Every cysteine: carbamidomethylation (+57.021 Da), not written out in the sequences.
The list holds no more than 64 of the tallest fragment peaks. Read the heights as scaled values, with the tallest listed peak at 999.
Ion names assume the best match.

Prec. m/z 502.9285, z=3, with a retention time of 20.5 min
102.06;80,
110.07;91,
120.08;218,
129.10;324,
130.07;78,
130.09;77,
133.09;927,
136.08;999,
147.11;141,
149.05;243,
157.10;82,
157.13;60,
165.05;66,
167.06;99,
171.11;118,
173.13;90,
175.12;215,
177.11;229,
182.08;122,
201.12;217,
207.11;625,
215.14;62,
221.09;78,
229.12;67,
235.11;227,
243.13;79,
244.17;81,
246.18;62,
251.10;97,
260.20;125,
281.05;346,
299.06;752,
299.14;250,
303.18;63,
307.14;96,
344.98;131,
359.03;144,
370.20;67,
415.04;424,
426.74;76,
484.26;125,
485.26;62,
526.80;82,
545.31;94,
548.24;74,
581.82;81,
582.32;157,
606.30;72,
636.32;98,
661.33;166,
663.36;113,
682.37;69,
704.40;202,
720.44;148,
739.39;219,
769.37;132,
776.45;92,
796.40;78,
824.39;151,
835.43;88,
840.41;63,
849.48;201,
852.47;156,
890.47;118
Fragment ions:
175.12: y1
303.18: y2
545.31: y4
682.37: y5
739.39: y6
370.20: y6^2
852.47: y7
426.74: y7^2
526.80: y9^2
581.82: y10-H2O^2
582.32: y10-NH3^2
299.14: a2
102.06: E immonium
110.07: H immonium
136.08: Y immonium
Match: YYQSIIGHLEQR
Chance of being right: 99%
Mods: none
Molecular formula: C68H103N19O20
Calculated mass: 1505.7627 Da
Precursor mass error: +0.7 ppm
Backbone bonds with an ion: 7 of 11
Organism: Vibrio cholerae

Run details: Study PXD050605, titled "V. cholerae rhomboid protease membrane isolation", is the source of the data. Sample source (organism): Vibrio cholerae O1 biovar El Tor str. N16961. Experimental condition: strain: N16961; material: membrane fraction; fraction: gel band 10. Enzyme: trypsin. Spectrometer: Orbitrap Fusion Lumos.